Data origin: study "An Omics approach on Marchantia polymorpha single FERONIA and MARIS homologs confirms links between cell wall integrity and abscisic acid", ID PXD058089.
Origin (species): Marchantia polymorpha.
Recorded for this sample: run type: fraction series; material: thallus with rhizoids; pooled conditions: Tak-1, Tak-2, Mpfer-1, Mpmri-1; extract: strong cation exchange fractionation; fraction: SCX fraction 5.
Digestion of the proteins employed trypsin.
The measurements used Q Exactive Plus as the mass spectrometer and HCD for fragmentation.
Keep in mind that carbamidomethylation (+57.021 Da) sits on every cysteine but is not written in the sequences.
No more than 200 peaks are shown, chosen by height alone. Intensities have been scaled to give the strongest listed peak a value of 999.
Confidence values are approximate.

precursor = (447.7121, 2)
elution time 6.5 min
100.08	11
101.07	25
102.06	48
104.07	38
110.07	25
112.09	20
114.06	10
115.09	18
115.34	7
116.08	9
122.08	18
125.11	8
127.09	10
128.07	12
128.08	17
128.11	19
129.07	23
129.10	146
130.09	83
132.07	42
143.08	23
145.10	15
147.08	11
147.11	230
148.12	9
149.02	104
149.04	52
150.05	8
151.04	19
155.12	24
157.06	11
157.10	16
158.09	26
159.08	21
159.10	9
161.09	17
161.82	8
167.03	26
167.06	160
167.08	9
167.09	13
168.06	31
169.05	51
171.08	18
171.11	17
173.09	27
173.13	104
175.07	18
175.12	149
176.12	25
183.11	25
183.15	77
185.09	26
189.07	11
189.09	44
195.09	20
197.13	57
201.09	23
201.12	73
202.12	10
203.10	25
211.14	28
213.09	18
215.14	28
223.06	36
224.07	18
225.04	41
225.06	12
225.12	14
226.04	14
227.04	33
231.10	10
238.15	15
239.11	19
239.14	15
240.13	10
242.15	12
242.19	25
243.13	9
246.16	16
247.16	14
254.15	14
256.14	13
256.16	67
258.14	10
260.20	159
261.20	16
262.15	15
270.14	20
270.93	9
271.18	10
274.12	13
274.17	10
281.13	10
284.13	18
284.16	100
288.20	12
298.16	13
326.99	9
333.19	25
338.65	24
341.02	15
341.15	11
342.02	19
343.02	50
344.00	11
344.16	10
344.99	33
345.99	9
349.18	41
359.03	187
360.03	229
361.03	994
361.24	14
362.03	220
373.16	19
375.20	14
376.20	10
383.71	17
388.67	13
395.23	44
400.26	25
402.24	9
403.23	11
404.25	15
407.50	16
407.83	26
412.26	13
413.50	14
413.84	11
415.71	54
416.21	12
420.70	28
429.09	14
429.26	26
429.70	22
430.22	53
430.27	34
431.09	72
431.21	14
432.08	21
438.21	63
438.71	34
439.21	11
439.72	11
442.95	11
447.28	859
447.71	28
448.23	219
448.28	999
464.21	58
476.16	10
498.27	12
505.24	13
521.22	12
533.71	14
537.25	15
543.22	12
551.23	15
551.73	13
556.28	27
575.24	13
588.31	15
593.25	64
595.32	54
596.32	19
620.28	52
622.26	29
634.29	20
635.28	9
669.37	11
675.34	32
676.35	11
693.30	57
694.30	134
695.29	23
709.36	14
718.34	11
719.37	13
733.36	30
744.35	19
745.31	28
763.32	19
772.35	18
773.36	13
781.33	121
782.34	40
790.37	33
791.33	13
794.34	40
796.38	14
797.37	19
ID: LSTEDSSR, 0.99
Molecular formula: C34H59N11O17
Calculated mass: 893.4090 Da
Bond coverage: 7 of 7
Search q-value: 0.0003
Protein: SEC7 domain-containing protein (AXG93_2446s1170, A0A176W8N8)
Protein positions: 271-278
Species: Marchantia polymorpha
Precursor neutral mass: 893.410 Da
Identified fragments:
| m/z | ion |
|---|---|
| 102.06 | imm E |
| 112.09 | imm R-NH3 |
| 158.09 | y_1-NH3 |
| 173.13 | a_2 |
| 175.12 | y_1 |
| 176.12 | y_1 isotope |
| 183.11 | b_2-H2O |
| 201.12 | b_2 |
| 202.12 | b_2 isotope |
| 262.15 | y_2 |
| 274.17 | a_3 |
| 284.16 | b_3-H2O |
| 338.65 | y_6-H2O^2+ |
| 349.18 | y_3 |
| 447.71 | parent^2+ |
| 464.21 | y_4 |
| 575.24 | y_5-H2O |
| 593.25 | y_5 |
| 694.30 | y_6 |
| 763.32 | y_7-H2O |
| 781.33 | y_7 |